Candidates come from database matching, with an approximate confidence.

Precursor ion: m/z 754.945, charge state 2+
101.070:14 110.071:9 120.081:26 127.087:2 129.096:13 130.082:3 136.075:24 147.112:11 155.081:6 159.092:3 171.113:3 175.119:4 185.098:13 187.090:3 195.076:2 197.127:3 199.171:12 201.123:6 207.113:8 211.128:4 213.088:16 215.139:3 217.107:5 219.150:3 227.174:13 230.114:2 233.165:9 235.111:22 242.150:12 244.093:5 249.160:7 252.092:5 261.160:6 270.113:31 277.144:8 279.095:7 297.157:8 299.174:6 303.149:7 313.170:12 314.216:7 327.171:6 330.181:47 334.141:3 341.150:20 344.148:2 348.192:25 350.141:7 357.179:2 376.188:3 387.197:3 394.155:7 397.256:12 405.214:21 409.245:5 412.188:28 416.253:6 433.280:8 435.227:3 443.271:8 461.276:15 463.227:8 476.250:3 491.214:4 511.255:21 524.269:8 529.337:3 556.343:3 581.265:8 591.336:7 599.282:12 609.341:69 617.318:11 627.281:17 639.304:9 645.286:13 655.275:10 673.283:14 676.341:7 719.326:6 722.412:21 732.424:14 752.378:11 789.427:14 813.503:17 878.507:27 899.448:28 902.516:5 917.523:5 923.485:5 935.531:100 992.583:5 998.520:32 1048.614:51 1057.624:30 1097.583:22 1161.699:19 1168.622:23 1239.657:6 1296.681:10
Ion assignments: y1 (147.11) | y3 (397.26) | y5 (609.34) | y8 (878.51) | y9 (935.53) | y10 (1048.61) | y11 (1161.70) | b2 (235.11) | b3 (348.19) | b4 (461.28) | y9-H2O (917.52) | b3-H2O (330.18) | a2 (207.11) | a4 (433.28) | int IPDH (463.23) | immonium H (110.07) | immonium F (120.08)
Candidates:
1. FSILLGGVIPDHLK [99%]
Modified residues: none | Share of listed intensity explained: 36% | Bonds covered: 8 of 13 | Neutral mass: 1507.875 Da | Termini: one end was not made by the enzyme | Stretches of unproven order: F1-S2, G7-I9, P10-D11, H12-L13

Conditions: Enzyme used for proteolysis: trypsin.